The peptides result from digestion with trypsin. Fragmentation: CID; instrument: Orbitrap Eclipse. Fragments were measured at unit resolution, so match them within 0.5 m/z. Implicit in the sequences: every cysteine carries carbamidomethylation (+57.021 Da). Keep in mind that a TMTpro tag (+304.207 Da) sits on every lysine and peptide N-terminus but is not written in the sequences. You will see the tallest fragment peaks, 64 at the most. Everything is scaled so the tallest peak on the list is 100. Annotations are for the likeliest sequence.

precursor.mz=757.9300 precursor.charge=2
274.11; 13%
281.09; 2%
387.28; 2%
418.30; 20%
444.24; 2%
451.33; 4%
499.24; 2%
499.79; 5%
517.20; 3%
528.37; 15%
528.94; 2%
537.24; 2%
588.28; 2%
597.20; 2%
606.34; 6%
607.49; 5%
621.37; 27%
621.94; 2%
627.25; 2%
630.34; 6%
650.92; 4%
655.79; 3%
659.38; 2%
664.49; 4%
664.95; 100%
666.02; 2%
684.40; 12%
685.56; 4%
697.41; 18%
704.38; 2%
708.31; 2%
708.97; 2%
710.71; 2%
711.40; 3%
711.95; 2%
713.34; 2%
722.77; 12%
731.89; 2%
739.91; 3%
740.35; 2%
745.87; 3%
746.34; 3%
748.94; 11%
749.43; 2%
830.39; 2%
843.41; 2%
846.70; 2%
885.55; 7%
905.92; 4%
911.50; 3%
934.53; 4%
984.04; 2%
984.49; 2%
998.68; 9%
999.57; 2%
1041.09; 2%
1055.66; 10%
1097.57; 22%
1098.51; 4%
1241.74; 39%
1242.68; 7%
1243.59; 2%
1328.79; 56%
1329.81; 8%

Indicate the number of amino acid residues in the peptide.
12 residues.

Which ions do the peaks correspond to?
y_3 at 274.11, y_5 at 517.20, y_6 at 630.34, y_8 at 830.39, y_11 at 1097.57, b_1 at 418.30, b_6 at 885.55, b_7 at 998.68, b_8 at 1055.66, b_9 at 1241.74, b_10 at 1328.79, y_5-H2O at 499.24, parent-H2O^2 at 748.94, b_7+i at 999.57, y_11+i at 1098.51, b_9+i at 1242.68, b_10+i at 1329.81

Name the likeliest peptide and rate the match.
LPGIAELGWSPA [0.99]

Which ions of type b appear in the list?
b1, b6, b7, b8, b9 and b10.

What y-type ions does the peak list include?
y3, y5, y6, y8 and y11.

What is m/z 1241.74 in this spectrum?
m/z 1241.74 is labelled b_9, which refers to the first 9 residues (LPGIAELGW), charge 1+.